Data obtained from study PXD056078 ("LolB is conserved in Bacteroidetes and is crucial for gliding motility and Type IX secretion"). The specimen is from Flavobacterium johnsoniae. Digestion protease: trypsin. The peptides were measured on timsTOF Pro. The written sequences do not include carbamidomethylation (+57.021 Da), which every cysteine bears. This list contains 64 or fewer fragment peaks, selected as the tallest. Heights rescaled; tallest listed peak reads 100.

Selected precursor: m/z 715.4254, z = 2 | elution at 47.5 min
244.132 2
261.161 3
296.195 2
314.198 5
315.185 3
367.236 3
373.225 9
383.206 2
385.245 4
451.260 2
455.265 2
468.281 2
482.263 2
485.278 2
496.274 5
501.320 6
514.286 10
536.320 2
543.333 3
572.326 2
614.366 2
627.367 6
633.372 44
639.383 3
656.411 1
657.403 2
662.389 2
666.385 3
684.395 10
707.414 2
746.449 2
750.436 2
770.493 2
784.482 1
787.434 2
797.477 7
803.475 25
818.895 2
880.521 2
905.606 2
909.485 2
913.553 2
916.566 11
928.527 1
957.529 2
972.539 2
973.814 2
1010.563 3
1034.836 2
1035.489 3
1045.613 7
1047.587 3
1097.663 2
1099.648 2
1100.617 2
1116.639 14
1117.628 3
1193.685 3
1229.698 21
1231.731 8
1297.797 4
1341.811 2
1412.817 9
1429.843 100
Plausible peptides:
* SLLAELGLPFKKN | 99%
Precursor mass error: +1.5 ppm; Matched intensity: 69%; Bond coverage: 8 of 12; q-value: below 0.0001; Neutral mass: 1428.836 Da; Residues the ladder does not order: S1-L3, F10-K12
Matched peaks:
244.132	y2-NH3
296.195	b3-H2O
367.236	b4-H2O
373.225	int(PFK)
385.245	b4
496.274	b5-H2O
501.320	int(PFKK)
514.286	b5
536.320	y4
627.367	b6
633.372	y5
666.385	b7-H2O
684.395	b7
746.449	y6
797.477	b8
803.475	y7
916.566	y8
1045.613	y9
1116.639	y10
1297.797	b12
1429.843	prec